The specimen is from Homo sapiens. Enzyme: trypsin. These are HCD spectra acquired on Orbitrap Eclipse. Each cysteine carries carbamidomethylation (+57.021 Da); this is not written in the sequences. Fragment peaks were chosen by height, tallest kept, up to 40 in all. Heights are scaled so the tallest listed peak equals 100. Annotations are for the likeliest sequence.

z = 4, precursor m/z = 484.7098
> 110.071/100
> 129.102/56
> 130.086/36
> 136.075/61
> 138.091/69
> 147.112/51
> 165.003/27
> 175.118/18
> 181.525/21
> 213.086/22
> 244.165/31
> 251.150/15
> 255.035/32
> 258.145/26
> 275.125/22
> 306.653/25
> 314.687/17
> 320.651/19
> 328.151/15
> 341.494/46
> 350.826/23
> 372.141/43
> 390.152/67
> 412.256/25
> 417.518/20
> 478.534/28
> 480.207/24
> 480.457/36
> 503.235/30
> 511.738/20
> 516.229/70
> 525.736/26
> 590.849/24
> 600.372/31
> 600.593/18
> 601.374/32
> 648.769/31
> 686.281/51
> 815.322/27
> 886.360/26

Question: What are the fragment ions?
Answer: {"147.112": "y1", "686.281": "y5", "815.322": "y6", "886.360": "y7", "648.769": "y10^2", "478.534": "y11^3", "516.229": "y12^3", "275.125": "b2", "390.152": "b3", "503.235": "b4", "320.651": "b5^2", "525.736": "b8^2", "350.826": "b8^3", "417.518": "b10^3", "129.102": "y1-H2O", "130.086": "y1-NH3", "258.145": "y2-H2O", "372.141": "b3-H2O", "480.207": "precursor-H2O^4", "480.457": "precursor-NH3^4", "251.150": "LH internal", "110.071": "imm. H", "136.075": "imm. Y"}

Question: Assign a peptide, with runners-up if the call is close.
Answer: HHDLHSWHAESCYEK, firm, 99%

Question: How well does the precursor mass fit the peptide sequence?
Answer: The calculated value is m/z 484.7102, and the resulting error is -0.9 ppm.

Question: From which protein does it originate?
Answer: Integral membrane protein DGCR2/IDD (DGCR2, P98153), residues 246 to 260.